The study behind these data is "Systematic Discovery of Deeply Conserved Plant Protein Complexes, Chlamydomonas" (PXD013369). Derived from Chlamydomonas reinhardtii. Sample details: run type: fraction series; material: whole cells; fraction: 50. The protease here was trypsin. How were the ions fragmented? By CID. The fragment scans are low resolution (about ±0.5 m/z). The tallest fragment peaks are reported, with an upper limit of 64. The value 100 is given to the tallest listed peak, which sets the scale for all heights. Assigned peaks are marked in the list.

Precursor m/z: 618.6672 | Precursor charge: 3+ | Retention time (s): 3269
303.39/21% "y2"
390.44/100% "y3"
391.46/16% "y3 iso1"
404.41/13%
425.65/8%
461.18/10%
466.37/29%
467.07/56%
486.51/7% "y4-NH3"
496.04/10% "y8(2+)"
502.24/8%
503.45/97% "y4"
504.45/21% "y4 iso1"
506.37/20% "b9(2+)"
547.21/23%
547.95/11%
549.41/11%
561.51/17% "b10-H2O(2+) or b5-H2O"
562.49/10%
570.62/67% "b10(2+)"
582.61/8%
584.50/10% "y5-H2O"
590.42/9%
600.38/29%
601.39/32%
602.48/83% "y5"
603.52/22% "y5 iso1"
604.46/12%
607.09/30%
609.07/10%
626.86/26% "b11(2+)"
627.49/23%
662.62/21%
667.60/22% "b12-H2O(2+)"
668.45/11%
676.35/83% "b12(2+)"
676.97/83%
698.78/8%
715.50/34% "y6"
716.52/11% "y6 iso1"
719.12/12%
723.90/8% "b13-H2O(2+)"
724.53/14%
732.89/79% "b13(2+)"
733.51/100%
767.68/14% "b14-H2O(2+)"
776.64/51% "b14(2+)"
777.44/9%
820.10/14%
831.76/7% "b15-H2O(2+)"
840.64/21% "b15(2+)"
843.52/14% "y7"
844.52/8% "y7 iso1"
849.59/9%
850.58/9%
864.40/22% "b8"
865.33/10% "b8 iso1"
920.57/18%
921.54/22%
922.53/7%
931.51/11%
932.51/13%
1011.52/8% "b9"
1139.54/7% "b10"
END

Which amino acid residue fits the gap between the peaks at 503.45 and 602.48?
Observed difference: 99.03. Matching residue: valine (V). Residue mass: 99.07.

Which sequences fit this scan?
* EHIQAGDIFQLVLSQR	firm, 99%

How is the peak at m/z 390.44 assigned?
The signal at m/z 390.44 is annotated y3: the last 3 residues (SQR), charge 1+.